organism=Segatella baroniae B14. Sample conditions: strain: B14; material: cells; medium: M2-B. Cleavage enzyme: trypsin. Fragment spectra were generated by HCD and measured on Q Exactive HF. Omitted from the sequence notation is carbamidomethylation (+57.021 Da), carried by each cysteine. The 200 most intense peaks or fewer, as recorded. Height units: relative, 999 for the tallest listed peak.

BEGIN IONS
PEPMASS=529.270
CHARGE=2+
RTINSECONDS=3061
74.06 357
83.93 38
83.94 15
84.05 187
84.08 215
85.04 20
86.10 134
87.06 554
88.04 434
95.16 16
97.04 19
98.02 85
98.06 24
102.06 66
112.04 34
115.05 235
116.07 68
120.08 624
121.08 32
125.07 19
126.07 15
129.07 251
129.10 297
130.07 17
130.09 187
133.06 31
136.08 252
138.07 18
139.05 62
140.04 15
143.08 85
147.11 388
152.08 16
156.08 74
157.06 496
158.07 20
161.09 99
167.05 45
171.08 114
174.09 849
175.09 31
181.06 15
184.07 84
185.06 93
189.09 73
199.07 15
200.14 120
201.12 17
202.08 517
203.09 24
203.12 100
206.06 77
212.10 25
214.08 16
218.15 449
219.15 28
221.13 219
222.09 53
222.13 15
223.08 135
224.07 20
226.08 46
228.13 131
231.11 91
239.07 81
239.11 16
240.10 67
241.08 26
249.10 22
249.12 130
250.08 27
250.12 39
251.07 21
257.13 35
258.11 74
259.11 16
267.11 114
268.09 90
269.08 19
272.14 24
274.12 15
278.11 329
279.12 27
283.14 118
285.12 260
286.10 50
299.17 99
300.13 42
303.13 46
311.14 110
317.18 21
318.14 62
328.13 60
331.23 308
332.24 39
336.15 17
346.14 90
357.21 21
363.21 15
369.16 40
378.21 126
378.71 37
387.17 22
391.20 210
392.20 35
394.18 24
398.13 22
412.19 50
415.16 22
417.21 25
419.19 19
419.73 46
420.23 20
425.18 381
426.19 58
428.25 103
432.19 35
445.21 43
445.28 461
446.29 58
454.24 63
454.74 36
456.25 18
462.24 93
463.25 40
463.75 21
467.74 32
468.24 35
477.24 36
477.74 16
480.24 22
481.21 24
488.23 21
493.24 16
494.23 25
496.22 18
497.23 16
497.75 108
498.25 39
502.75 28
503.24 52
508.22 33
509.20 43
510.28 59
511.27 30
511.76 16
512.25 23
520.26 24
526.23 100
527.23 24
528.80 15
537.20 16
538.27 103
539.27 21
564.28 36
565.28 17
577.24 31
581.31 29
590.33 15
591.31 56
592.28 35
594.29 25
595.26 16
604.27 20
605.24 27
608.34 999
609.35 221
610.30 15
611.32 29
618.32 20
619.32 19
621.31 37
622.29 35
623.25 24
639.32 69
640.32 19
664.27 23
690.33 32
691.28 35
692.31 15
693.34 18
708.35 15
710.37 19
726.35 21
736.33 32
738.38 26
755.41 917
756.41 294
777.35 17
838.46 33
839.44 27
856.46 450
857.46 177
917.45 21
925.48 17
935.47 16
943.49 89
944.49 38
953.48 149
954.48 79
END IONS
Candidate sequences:
1) NSTFYNLAK 0.99
Molecular formula: C48H72N12O15; Explained intensity: 68%; Bond coverage: 8 of 8; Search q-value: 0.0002; Order taken from the database: none
Annotated peaks: 74.06 = immonium T, 84.08 = immonium K-NH3, 86.10 = immonium L/I, 87.06 = a1, 120.08 = immonium F, 121.08 = immonium F isotope, 129.10 = y1-H2O, 130.09 = y1-NH3, 136.08 = immonium Y, 147.11 = y1, 161.09 = ST-CO internal, 171.08 = ST-H2O internal, 174.09 = a2, 175.09 = a2 isotope, 184.07 = b2-H2O, 185.06 = b2-NH3, 189.09 = ST internal, 200.14 = y2-H2O, 201.12 = y2-NH3, 202.08 = b2, 203.09 = b2 isotope, 218.15 = y2, 219.15 = y2 isotope, 221.13 = TF-CO internal, 222.13 = TF-CO internal isotope, 228.13 = NL internal, 231.11 = TF-H2O internal, 249.12 = TF internal, 250.12 = YN-CO internal, 278.11 = YN internal, 279.12 = YN internal isotope, 283.14 = FY-CO internal, 285.12 = b3-H2O, 299.17 = NLA internal, 303.13 = b3, 311.14 = FY internal, 318.14 = STF-H2O internal, 331.23 = y3, 332.24 = y3 isotope, 336.15 = STF internal, 378.21 = y6++, 378.71 = y6++ isotope, 391.20 = YNL internal, 392.20 = YNL internal isotope, 394.18 = TFY-H2O internal, 412.19 = TFY internal, 419.73 = y7-H2O++, 420.23 = y7-H2O++ isotope, 425.18 = FYN internal, 426.19 = FYN internal isotope, 428.25 = y4-NH3, 432.19 = b4-H2O, 445.28 = y4, 446.29 = y4 isotope, 462.24 = YNLA internal, 463.25 = y8-H2O++, 463.75 = y8-H2O++ isotope, 520.26 = prec-H2O++, 526.23 = TFYN internal, 538.27 = FYNL internal, 539.27 = FYNL internal isotope, 591.31 = y5-NH3, 608.34 = y5, 609.35 = y5 isotope, 738.38 = y6-NH3, 755.41 = y6, 756.41 = y6 isotope, 839.44 = y7-NH3, 856.46 = y7, 857.46 = y7 isotope, 925.48 = y8-H2O, 943.49 = y8